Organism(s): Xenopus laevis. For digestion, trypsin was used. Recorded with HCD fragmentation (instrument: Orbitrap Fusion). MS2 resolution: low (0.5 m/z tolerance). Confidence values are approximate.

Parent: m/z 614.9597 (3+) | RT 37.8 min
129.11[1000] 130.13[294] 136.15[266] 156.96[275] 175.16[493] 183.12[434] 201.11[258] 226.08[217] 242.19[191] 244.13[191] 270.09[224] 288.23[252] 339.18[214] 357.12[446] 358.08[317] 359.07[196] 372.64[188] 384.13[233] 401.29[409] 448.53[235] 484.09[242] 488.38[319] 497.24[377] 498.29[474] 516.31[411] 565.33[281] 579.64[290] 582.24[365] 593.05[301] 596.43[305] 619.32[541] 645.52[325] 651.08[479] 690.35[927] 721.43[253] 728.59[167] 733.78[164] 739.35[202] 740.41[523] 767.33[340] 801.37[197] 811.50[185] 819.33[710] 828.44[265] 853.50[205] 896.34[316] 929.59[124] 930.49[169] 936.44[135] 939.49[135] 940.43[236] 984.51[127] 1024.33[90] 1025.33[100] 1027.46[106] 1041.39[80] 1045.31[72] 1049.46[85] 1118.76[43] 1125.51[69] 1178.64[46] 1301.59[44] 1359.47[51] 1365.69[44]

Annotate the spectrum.
175.16 y1
201.11 y3^2
242.19 b3
288.23 y2
384.13 b8^2
401.29 y3
448.53 b9^2
498.29 y4-H2O
516.31 y4
565.33 b6
596.43 y10^2
619.32 y5
690.35 y6
767.33 b8
801.37 y14^2 or y7-H2O
819.33 y7
896.34 b9
1024.33 b10
1125.51 a11
1359.47 y12-H2O

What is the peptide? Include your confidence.
ALGHSVSDEQEACDIIR [high, 99%]

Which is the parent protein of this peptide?
Dolichyl-diphosphooligosaccharide--protein glycosyltransferase subunit 2 (rpn2.S, A0A8J0TXB6), residues 66 to 82 (not unique: other genes encoding it, 1).